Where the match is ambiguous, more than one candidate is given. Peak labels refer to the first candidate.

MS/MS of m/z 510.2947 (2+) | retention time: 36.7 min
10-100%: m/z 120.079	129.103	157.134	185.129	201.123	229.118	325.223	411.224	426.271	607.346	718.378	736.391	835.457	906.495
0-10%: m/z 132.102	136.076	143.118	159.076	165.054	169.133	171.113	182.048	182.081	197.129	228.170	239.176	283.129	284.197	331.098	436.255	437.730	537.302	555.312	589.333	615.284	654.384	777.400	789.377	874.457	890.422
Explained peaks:
182.081	y1
283.129	y2
411.224	y3
607.346	y5
736.391	y6
835.457	y7
906.495	y8
185.129	b2
284.197	b3
589.333	y5-18
718.378	y6-18
157.134	a2
143.118	int. AV-28
169.133	int. PV-28
171.113	int. AV
197.129	int. PV
201.123	int. VE-28
228.170	int. VK
229.118	int. VE
325.223	int. PVK
426.271	int. PVKT
136.076	imm Y
Rank 1: IAVEPVKTY (confidence 0.99)
Modified residues: none | Intensity explained: 79% | Protein match: N-acetylgalactosamine kinase (GALK2, Q01415) | Measured neutral mass: 1018.575 Da

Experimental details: Source organism: Homo sapiens. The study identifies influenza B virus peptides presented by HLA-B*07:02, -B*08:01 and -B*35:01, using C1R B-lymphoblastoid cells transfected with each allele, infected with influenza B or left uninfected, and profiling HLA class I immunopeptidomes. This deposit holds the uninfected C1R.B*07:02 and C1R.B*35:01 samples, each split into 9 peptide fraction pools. The peptides were measured without protease digestion. Data acquired on Q Exactive.